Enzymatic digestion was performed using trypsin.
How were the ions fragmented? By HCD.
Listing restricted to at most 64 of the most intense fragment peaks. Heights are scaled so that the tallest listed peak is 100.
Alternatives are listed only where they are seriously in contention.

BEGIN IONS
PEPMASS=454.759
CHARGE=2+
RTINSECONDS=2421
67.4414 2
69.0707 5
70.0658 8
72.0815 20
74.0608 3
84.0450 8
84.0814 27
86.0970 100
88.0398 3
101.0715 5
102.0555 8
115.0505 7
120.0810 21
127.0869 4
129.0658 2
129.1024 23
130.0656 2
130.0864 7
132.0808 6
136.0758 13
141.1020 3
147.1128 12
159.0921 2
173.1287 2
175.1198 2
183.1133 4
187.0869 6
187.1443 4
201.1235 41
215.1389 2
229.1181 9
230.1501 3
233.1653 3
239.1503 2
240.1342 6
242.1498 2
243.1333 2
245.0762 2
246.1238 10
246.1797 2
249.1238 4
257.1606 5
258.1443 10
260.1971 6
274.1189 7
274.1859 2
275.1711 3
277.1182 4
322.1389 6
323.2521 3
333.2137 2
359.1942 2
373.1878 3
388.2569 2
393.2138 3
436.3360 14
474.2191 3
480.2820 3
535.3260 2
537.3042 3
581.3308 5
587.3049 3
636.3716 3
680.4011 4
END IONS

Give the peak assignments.
72.08 V immonium | 74.06 T immonium | 84.08 K-NH3 immonium | 86.10 L/I immonium | 88.04 a1 | 129.10 y1-H2O | 130.09 y1-NH3 | 136.08 Y immonium | 147.11 y1 | 201.12 a2 | 229.12 b2 | 240.13 int. VTG-H2O | 258.14 int. VTG | 260.20 y2 | 322.14 int. TGY | 480.28 y4 | 581.33 y5 | 680.40 y6

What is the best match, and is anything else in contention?
DLVTGYLK
Probability correct: 98%
Looks chimeric with: TKEDIIEFIQK, 3+, precursor 455.25. Ions: 230.15 b2 | 275.17 y2 | 359.19 b3 | 388.26 y3 | 474.22 b4 | 535.33 y4 | 587.30 b5